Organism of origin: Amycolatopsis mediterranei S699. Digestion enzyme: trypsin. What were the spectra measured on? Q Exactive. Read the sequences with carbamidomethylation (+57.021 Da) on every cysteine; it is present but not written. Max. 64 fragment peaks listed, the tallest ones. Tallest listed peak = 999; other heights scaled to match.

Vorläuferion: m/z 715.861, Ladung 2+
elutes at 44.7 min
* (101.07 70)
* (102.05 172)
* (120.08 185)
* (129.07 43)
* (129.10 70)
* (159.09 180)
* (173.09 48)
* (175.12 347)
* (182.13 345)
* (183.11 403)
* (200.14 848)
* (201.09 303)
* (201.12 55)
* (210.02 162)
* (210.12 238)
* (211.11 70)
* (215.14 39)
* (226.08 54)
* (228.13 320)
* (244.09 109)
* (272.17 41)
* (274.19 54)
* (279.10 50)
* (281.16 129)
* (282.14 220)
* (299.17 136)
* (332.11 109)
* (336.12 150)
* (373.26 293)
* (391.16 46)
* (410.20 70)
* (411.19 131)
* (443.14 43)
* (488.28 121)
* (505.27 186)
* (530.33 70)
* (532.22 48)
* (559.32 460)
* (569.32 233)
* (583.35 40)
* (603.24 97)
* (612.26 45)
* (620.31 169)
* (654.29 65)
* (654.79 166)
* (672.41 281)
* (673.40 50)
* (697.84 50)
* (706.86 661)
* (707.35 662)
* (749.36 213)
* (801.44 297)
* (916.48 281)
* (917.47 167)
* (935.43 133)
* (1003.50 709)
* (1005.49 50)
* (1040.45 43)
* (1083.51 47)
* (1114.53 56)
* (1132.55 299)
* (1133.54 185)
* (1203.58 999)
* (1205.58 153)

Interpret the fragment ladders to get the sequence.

For the precursor at m/z 715.861 in charge state 2+, the neutral mass is 1429.707 Da.

Reading from the C-terminal end, the y series starts at water plus a proton (19.018):
y1 175.12: +156.10 = R
y2 274.19: +99.07 = V
y3 373.26: +99.07 = V
y4 488.28: +115.02 = D
y5 559.32: +71.04 = A
y6 672.41: +113.09 = L/I
y7 801.44: +129.03 = E
y8 916.48: +115.04 = D
y9 1003.50: +87.02 = S
y10 1132.55: +129.05 = E
y11 1203.58: +71.03 = A
From the last y ion to the whole peptide (MH+): 227.13 = a gap that could be A + R, or L/I + N, or Q + V

Here is the b series, read from the N-terminus and starting from a proton (1.007):
b2 228.13: +227.12 = a gap that could be A + R, or L/I + N, or Q + V
b3 299.17: +71.04 = A

The steps fix [227.12 Da]AESDELADVVR, where a mass stands for residues that they leave open. I and L are not distinguished.

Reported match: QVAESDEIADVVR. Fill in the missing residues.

QV weighs 227.127, for the gap of 227.12.
Calculated mass 1429.705 Da; observed 1429.707 Da.

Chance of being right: 0.99
Peak annotations:
- 1203.58: y11
- 200.14: a2
- 1003.50: y9
- 707.35: parent-NH3^2
- 706.86: parent-H2O^2
- 559.32: y5
- 175.12: y1
- 228.13: b2
- 201.09: int. AE
- 1132.55: y10
- 801.44: y7
- 373.26: y3
- 672.41: y6
- 916.48: y8
- 210.12: b2-H2O
- 282.14: b3-NH3
- 102.05: E immonium
- 299.17: b3
- 411.19: b4-NH3
- 281.16: b3-H2O
- 488.28: y4
- 332.11: int. ESD
- 211.11: b2-NH3
- 101.07: a1
- 410.20: b4-H2O
- 1114.53: y10-H2O
- 274.19: y2
- 173.09: int. AE-CO
- 612.26: b6-H2O
- 1040.45: b10-H2O